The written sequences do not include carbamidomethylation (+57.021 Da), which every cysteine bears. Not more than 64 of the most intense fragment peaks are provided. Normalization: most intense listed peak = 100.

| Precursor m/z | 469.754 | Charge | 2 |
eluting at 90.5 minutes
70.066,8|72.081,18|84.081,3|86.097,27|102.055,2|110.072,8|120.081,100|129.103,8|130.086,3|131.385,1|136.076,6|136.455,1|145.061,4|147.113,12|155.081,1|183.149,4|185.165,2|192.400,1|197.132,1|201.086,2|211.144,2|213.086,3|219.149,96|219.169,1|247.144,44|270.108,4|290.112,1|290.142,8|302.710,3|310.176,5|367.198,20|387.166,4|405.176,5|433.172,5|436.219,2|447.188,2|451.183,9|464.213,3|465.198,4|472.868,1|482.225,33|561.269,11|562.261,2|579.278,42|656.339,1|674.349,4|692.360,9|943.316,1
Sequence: FVLPN[Deamidated]GYK
Match probability: 99%
Formula: C46H67N9O12 | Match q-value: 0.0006 | Protein match: 60S ribosomal protein L32 (rpl-32, Q22716) | Taxon: Caenorhabditis elegans | Residues whose order the peaks leave open: F1-V2
Peak labels:
120.081 immonium F
219.149 a2+
247.144 b2+
579.278 y5+
482.225 y4+
86.097 immonium L/I
367.198 y3+
72.081 immonium V
147.113 y1+
692.360 y6+
70.066 immonium P
129.103 y1-H2O+
290.142 y5++
136.076 immonium Y
433.172 int. PN[Deamidated]GY
310.176 y2+
183.149 int. LP-CO
270.108 int. PN[Deamidated]G
465.198 y4-NH3+
464.213 y4-H2O+
84.081 immonium K-NH3
130.086 y1-NH3+
213.086 int. PN[Deamidated]
211.144 int. LP

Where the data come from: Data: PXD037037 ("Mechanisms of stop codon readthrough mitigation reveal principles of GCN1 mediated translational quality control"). The study's record names Caenorhabditis elegans and Homo sapiens. Proteins were digested with trypsin. The fragmentation method was HCD, and the measurements were made on Q Exactive HF.